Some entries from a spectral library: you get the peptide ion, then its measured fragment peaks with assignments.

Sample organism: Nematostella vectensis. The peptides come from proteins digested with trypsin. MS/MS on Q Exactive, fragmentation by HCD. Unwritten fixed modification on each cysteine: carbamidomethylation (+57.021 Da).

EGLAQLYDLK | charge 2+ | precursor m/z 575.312
84.045 110 Imm-E-H2O
84.081 135 Imm-K-NH3
86.097 999 Imm-L/I
87.056 56
88.040 47 Imm-D
101.071 69 Imm-Q
102.055 78 a1
104.053 244
120.081 174
129.102 245 y1-H2O
130.086 101 y1-NH3
136.076 594 Imm-Y
143.118 43
147.113 184 y1
155.082 52
157.134 67 LA-CO internal
169.061 87 b2-H2O
175.119 72
185.129 60 LA internal
185.165 43
187.071 155 b2
197.128 61
200.103 114 AQ internal
201.123 99 DL-CO internal
215.139 129
229.118 101 DL internal
234.144 78
251.103 40 YD-CO internal
254.150 118
260.197 273 y2
269.124 49
278.112 45
279.097 39 YD internal
282.145 202 b3-H2O
287.099 57
300.155 88 b3
305.181 51
313.187 49 LAQ internal
325.187 69
353.182 135 b4-H2O
370.208 37 GLAQ internal
375.225 100 y3
392.181 75 LYD internal
418.267 47
453.234 45
453.736 186
456.293 96
481.240 61 b5-H2O
533.295 66
538.287 139 y4
585.338 40
616.342 92
651.371 193 y5
664.333 104
715.413 51
735.367 42
762.403 102 y6-NH3
779.430 101 y6
789.426 83
809.407 58
827.396 60
850.465 151 y7
906.465 87
920.470 45
Conf.: almost certain

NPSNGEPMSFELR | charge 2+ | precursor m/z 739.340
110.071 70
120.081 159 Imm-F
129.102 145
130.087 48
136.076 188
147.112 91
175.119 157 y1
178.053 90
184.108 97 a2
185.165 262
186.124 320
187.144 64
195.076 152 b2-NH3
212.103 247 b2
213.159 164
214.118 243
215.139 135 EL-CO internal
243.133 131 EL internal
244.092 53
244.166 95
261.156 55
264.098 80
265.082 71
271.141 54 a3
281.124 94 b3-H2O
282.108 56 b3-NH3
288.203 138 y2
299.136 51 b3
299.172 51
313.186 185
342.203 32
440.225 112 y7^2+
444.227 59
453.171 74 b5-NH3
485.199 73 PSNGE internal
564.312 56 y4
599.242 71 b6
634.334 52
651.347 130 y5
673.806 62 y12-NH3^2+
682.314 124 y12^2+
722.314 62
722.900 53
751.365 83
782.384 54 y6
820.407 99
832.448 67
879.438 999 y7
886.927 66
921.456 108
936.464 58
1000.991 58
1008.484 66 y8
1009.474 51
1034.533 70
1065.503 219 y9
1066.523 116
1162.521 56 y10-NH3
1165.588 108
1166.574 61
1179.549 247 y10
1264.634 90
1266.582 151 y11
1267.567 67
Conf.: almost certain

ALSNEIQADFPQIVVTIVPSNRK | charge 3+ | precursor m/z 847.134
185.128 172 b2
202.082 115 SN internal
226.118 230 PQ internal
242.150 59 IQ internal
244.093 110 NE internal
251.151 65
314.098 74
315.131 77 QAD internal
331.124 269 SNE internal
339.204 111 PQI internal
357.176 66 NEI internal
364.234 62
385.136 52
399.188 51
402.162 59
427.183 48
438.272 95 PQIV internal
444.210 91 LSNE internal
462.199 53 QADF internal
470.224 72
473.248 93
480.212 69
497.238 80 b5-H2O
498.220 161 b5-NH3
515.247 287 b5
537.338 60 PQIVV internal
583.311 103
601.343 999 y5
611.305 76 b6-NH3
628.330 105 b6
700.410 512 y6
704.878 65
714.356 76
725.940 298 y13^2+
732.404 95
756.387 47 b7
794.450 77
799.476 212 y14^2+
813.494 214 y7
829.455 47
856.987 95 y15^2+
857.495 123 y15^2+ M+1
892.505 220 y16^2+
896.432 46
914.542 529 y8
924.439 104 b9-H2O
942.443 56 b9
947.535 105 y17-H2O^2+
948.026 275 y17-NH3^2+
956.535 353 y17^2+
1013.078 212 y18^2+
1013.600 662 y9
1014.067 104
1023.510 48
1024.519 52
1077.602 65 y19^2+
1089.518 96 b10
1098.523 60
1112.681 282 y10
1175.609 85
1178.134 86 y21^2+
1225.760 92 y11
1314.635 77 b12
1450.875 234 y13
Conf.: almost certain